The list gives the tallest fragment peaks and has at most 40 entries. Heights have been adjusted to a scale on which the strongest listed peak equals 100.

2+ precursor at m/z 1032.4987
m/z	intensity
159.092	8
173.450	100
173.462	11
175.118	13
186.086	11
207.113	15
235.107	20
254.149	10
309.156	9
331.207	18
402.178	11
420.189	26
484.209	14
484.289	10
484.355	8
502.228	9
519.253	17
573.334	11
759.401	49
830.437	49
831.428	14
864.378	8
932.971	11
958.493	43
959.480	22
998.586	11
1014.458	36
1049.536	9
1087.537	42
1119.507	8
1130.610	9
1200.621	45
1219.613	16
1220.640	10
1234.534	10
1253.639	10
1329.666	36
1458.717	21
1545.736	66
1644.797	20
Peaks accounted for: [(175.118, "y1 +R"), (331.207, "y3 +GV"), (573.334, "y5 +EI"), (759.401, "y7 +GE"), (830.437, "y8 +A"), (958.493, "y9 +Q"), (1087.537, "y10 +E"), (1200.621, "y11 +L"), (1329.666, "y12 +E"), (1458.717, "y13 +E"), (1545.736, "y14 +S"), (1644.797, "y15 +V"), (235.107, "b2 +SF"), (420.189, "b4 +GQ"), (519.253, "b5 +V"), (864.378, "b8 +SEE"), (402.178, "b4-H2O"), (502.228, "b5-NH3"), (207.113, "a2"), (186.086, "GQ internal")]
Putative peptide: SFGQVSEELEQAGEEIGVR, probability 0.99
Calculated mass: 2062.9807 Da
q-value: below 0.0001
Protein match: UPF0237 protein WMQ36_23285 (WMQ36_23285, A0ABV1DDQ2)
Species: Enterocloster hominis
Neutral mass: 2062.983 Da
Residues whose order the peaks leave open: S1-F2, G3-Q4, G13-E14, E15-I16, G17-V18

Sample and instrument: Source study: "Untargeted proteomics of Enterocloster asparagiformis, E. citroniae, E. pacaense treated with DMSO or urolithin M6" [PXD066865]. Recorded for this sample: material: cell lysate; treatment: vehicle (DMSO); time: 4 h. Protein cleavage by trypsin. The mass spectrometer was Orbitrap Fusion.